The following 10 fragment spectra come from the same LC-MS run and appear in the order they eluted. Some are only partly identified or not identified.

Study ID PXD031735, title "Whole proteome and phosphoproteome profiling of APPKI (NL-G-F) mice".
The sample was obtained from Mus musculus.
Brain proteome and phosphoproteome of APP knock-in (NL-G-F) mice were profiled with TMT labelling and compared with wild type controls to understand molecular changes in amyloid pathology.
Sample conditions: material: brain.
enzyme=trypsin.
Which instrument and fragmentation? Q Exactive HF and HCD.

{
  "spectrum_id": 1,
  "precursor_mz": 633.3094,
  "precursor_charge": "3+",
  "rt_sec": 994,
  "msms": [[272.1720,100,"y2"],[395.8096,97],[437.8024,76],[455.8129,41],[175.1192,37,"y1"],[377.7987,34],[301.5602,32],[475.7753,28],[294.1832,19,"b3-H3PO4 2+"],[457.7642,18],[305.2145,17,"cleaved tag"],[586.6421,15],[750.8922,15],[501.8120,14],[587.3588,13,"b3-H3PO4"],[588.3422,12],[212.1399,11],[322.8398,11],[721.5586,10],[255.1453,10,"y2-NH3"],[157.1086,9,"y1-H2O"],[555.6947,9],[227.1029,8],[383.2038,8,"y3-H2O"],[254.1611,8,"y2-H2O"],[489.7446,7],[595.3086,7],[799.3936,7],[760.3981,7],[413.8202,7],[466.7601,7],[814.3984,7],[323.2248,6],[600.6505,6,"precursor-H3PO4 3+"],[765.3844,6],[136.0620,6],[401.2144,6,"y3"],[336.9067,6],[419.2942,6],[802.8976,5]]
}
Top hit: [+304.2071]-RGS[+79.9663]PEEATEREPR [0.85] / [+304.2071]-RGSPEEAT[+79.9663]EREPR [0.05]
Formula: C68[13C]7H126N23[15N]2O30P | Calculated mass: 1896.9016 Da | Mass error: +2.5 ppm | Bonds covered: 3 of 12 | Protein: Voltage-dependent N-type calcium channel subunit alpha-1B (Cacna1b, O55017) | Position in protein: 913-925

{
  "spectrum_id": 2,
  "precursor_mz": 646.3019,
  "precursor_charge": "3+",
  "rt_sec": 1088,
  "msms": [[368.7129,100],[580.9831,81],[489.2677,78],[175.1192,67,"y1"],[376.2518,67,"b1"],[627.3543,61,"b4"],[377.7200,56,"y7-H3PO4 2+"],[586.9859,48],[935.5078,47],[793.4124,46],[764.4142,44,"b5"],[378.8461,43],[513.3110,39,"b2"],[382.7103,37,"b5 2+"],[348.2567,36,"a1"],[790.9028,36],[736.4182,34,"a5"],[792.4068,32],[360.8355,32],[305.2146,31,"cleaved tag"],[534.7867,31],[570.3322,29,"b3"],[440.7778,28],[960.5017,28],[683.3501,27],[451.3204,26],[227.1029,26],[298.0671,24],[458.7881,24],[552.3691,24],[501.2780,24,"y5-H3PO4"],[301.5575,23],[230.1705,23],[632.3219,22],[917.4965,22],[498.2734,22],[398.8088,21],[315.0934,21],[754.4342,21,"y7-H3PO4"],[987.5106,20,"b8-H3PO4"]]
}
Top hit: [+304.2071]-AHGGHPGS[+79.9663]PRGSLS[+79.9663]R [0.60] / [+304.2071]-AHGGHPGS[+79.9663]PRGS[+79.9663]LSR [0.40]
Protein: Proline-rich transmembrane protein 2 (Prrt2, E9PUL5) | Position in protein: 237-251

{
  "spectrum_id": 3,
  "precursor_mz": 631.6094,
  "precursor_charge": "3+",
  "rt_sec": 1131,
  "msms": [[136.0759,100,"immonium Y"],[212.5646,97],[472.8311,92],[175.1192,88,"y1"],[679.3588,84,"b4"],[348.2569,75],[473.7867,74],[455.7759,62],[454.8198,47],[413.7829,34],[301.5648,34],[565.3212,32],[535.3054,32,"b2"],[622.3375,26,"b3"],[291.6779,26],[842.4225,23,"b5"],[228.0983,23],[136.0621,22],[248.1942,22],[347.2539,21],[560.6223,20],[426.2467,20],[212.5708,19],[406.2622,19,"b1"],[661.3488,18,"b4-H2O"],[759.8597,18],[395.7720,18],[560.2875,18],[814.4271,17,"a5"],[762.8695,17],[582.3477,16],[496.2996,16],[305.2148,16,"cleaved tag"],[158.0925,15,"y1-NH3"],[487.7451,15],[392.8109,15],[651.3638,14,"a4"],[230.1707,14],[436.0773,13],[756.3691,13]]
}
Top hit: [+304.2071]-TESGYGSES[+79.9663]S[+79.9663]LRR [0.35] / [+304.2071]-TESGYGS[+79.9663]ESS[+79.9663]LRR [0.30] / [+304.2071]-TESGYGS[+79.9663]ES[+79.9663]SLRR [0.30]
Protein: Ceramide transfer protein (Cert1, Q9EQG9) | Position in protein: 117-129

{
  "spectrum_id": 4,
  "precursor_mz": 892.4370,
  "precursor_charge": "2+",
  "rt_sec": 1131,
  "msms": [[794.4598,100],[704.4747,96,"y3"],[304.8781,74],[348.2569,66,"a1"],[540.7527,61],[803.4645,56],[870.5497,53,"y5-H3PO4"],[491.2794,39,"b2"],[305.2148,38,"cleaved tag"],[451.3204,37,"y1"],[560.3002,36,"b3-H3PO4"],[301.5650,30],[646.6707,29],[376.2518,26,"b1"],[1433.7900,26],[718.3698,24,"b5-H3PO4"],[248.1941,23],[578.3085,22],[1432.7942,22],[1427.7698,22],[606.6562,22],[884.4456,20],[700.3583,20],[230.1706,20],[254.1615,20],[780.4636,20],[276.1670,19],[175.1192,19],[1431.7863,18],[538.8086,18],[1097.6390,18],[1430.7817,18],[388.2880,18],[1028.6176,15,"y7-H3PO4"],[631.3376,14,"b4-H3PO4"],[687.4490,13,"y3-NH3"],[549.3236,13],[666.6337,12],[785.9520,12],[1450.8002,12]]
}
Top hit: [+304.2071]-ADS[+79.9663]ASPS[+79.9663]PRK[+304.2071] [0.85] / [+304.2071]-ADSAS[+79.9663]PS[+79.9663]PRK[+304.2071] [0.15]
Formula: C57[13C]14H122N16[15N]4O28P2 | Calculated mass: 1782.8564 Da | Mass error: +1.7 ppm | Bonds covered: 4 of 9 | Protein: G protein-regulated inducer of neurite outgrowth 1 (Gprin1, Q3UNH4) | Position in protein: 616-625

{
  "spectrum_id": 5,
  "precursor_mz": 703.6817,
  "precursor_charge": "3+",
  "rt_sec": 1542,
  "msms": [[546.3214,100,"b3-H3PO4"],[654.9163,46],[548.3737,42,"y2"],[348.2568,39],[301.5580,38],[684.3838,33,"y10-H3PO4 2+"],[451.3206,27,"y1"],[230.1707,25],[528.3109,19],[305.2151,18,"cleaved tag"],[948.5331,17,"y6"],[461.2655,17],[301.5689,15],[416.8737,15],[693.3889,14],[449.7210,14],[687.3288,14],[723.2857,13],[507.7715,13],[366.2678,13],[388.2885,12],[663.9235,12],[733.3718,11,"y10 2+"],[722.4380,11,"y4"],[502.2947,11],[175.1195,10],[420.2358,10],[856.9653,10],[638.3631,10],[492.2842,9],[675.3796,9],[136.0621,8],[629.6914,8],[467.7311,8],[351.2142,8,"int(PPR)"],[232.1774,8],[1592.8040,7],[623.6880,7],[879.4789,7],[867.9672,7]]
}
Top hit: [+304.2071]-GTT[+79.9663]PPRS[+79.9663]PESSPK[+304.2071] [0.80] / [+304.2071]-GT[+79.9663]TPPRS[+79.9663]PESSPK[+304.2071] [0.05]
Protein: Junctophilin-1 (Jph1, Q9ET80) | Position in protein: 459-471

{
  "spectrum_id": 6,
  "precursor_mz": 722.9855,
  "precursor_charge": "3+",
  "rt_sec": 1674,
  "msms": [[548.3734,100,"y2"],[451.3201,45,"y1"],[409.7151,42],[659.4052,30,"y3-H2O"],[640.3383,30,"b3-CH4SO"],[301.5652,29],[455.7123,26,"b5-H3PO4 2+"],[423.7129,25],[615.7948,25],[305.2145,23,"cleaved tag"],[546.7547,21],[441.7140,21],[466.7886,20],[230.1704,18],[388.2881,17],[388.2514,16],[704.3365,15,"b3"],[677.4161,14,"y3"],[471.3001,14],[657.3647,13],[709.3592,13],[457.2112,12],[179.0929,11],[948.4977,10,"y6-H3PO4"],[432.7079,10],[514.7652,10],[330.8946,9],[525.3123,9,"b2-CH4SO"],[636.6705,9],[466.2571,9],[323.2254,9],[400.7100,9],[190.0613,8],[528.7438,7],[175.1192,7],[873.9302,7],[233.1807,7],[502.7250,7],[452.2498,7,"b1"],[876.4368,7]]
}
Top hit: [+304.2071]-M[+15.9949]HDS[+79.9663]HLSS[+79.9663]DEPK[+304.2071] [0.50] / [+304.2071]-M[+15.9949]HDS[+79.9663]HLS[+79.9663]SDEPK[+304.2071] [0.50]
Protein: Excitatory amino acid transporter 2 (Slc1a2, P43006) | Position in protein: 18-29

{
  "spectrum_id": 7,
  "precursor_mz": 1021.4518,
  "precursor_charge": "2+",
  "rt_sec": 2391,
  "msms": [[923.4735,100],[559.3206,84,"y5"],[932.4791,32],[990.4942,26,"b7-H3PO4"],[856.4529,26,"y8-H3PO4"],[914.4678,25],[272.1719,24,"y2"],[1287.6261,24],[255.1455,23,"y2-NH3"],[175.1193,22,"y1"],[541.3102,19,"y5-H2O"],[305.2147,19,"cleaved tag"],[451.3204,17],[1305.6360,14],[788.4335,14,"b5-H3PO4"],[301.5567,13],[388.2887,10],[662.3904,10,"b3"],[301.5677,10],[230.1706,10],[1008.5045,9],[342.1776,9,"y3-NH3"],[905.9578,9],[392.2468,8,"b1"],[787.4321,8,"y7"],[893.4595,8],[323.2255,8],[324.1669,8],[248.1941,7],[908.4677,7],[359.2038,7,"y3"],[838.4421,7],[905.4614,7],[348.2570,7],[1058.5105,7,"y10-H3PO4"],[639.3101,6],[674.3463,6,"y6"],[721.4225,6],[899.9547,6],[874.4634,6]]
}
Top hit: [+304.2071]-SNRGS[+79.9663]SDS[+79.9663]LDSLSPR [0.95]
Formula: C69[13C]7H131N23[15N]2O36P2 | Calculated mass: 2040.8839 Da | Mass error: +2.5 ppm | Bonds covered: 8 of 14 | Protein: Neurabin-1 (Ppp1r9a, H3BJD6) | Position in protein: 180-194

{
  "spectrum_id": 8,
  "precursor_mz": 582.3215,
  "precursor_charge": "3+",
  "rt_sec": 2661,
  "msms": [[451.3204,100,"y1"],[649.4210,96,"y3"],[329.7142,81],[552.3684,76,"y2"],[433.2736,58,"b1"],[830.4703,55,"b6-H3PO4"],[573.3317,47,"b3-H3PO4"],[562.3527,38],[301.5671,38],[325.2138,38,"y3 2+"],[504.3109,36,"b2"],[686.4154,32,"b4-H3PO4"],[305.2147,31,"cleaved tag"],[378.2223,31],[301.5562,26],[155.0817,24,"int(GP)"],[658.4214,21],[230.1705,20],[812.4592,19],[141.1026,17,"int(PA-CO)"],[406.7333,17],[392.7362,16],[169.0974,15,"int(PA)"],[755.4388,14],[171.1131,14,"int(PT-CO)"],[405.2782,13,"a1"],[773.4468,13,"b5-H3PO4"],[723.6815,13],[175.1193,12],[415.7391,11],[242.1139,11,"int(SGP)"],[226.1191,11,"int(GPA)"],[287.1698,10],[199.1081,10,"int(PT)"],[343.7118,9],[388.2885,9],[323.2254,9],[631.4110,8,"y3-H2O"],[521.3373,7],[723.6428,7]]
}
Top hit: [+304.2071]-QAS[+79.9663]ISGPAPTK[+304.2071] [0.99]
Formula: C61[13C]14H128N15[15N]4O25P | Calculated mass: 1743.9417 Da | Mass error: +0.5 ppm | Bonds covered: 5 of 10 | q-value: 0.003 | Protein: Synapsin-1 (Syn1, O88935) | Position in protein: 566-576

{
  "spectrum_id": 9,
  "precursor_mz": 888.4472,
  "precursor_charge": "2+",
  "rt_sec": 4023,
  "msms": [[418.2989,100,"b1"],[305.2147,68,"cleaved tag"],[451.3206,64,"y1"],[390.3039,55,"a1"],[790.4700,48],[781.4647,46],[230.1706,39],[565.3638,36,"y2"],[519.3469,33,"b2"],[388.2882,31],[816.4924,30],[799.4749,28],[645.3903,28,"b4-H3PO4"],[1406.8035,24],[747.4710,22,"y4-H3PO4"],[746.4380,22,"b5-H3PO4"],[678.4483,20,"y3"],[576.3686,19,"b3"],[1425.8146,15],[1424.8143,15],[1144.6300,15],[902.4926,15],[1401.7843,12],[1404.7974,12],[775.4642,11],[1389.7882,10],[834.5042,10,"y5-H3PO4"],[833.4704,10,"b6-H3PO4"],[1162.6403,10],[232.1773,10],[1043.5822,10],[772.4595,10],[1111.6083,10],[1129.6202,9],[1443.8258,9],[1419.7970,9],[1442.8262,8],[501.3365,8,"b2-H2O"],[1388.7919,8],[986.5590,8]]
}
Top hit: [+304.2071]-LTGS[+79.9663]TSS[+79.9663]LNK[+304.2071] [0.80] / [+304.2071]-LTGST[+79.9663]SS[+79.9663]LNK[+304.2071] [0.15]
Protein: Exocyst complex component 1 (Exoc1, Q8R3S6) | Position in protein: 467-476

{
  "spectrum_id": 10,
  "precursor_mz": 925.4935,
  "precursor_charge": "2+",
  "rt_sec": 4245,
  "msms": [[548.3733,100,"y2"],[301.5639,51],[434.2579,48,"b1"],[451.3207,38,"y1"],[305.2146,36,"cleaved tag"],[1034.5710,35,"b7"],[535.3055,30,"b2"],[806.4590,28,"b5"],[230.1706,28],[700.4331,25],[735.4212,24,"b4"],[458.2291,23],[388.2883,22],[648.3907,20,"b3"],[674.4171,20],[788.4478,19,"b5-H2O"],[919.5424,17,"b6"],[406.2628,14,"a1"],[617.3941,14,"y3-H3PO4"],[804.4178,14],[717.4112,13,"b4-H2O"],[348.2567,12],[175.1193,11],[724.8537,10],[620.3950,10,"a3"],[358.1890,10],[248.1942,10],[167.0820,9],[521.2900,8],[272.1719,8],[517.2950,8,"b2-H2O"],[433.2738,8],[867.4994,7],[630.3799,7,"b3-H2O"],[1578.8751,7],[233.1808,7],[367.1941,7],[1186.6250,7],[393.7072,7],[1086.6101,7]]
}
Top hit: [+304.2071]-ETISAIDTS[+79.9663]PK[+304.2071] [0.99]
Formula: C65[13C]14H135N14[15N]4O29P | Calculated mass: 1848.9731 Da | Mass error: -0.4 ppm | Bonds covered: 9 of 10 | Protein: Protein shisa-6 (Shisa6, Q3UH99) | Position in protein: 239-249